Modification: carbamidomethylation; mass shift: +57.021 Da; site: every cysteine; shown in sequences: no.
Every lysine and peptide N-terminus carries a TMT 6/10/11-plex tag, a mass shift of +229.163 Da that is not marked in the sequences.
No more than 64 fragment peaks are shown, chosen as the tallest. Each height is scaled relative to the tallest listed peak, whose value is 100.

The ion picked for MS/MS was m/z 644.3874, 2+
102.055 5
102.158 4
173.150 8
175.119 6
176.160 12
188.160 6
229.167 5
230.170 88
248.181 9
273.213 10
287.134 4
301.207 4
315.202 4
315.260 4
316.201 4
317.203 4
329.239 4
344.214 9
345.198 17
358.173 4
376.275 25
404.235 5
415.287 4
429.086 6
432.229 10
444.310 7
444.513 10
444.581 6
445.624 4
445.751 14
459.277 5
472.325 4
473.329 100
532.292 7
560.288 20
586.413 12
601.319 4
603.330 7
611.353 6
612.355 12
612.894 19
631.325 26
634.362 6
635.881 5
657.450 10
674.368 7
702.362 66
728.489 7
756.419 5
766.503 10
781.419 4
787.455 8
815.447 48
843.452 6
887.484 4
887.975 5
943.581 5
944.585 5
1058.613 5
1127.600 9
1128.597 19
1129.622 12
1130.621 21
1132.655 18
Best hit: DSQAALPK
Conf.: 99%
PTMs: only the fixed ones
Formula: C51[13C]8H100N12[15N]2O17
Calculated mass: 1286.7600 Da
Share of listed intensity explained: 61%
Cleavages seen: 7 of 7
Source protein: Drebrin (Dbn1, Q07266)
Species: Rattus norvegicus
Measured neutral mass: 1286.760 Da
Residues whose order the peaks leave open: none
Annotated peaks:
102.055 5 unknown
102.158 4 unknown
173.150 8 unknown
175.119 6 unknown
176.160 12 unknown
188.160 6 unknown
229.167 5 unknown
230.170 88 cleaved tag
248.181 9 unknown
273.213 10 unknown
287.134 4 internal-SQA
301.207 4 unknown
315.202 4 unknown
315.260 4 unknown
316.201 4 unknown
317.203 4 a1
329.239 4 unknown
344.214 9 unknown
345.198 17 b1
358.173 4 internal-SQAA
376.275 25 y1
404.235 5 a2
415.287 4 unknown
429.086 6 unknown
432.229 10 b2
444.310 7 unknown
444.513 10 unknown
444.581 6 unknown
445.624 4 unknown
445.751 14 unknown
459.277 5 unknown
472.325 4 unknown
473.329 100 y2
532.292 7 a3
560.288 20 b3
586.413 12 y3
601.319 4 unknown
603.330 7 a4
611.353 6 unknown
612.355 12 unknown
612.894 19 unknown
631.325 26 b4
634.362 6 unknown
635.881 5 prec-NH3(2+)
657.450 10 y4
674.368 7 a5
702.362 66 b5
728.489 7 y5
756.419 5 unknown
766.503 10 unknown
781.419 4 unknown
787.455 8 a6
815.447 48 b6
843.452 6 unknown
887.484 4 unknown
887.975 5 unknown
943.581 5 y7
944.585 5 y7 M+1
1058.613 5 unknown
1127.600 9 unknown
1128.597 19 unknown
1129.622 12 unknown
1130.621 21 unknown
1132.655 18 unknown

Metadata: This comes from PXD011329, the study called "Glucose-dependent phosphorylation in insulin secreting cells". The sample derives from Rattus norvegicus. The study asks how glucose stimulation changes protein phosphorylation and kinase activity over time in insulin-secreting rat beta-cells. INS-1E cells were exposed to high glucose (16.7 mM) or kept at low glucose (2.5 mM) for 5, 30 and 60 min. Samples were TMT10plex-multiplexed, so each run holds several conditions, and both phospho-enriched and non-enriched fractions were analysed. Sample conditions: strain: INS-1E; material: cell lysate; medium: Krebs-Ringer bicarbonate HEPES buffer; multiplexed conditions: high glucose 16.7 mM and low glucose 2.5 mM at 5, 30 and 60 min. Digested with trypsin. MS instrument: LTQ Orbitrap Elite.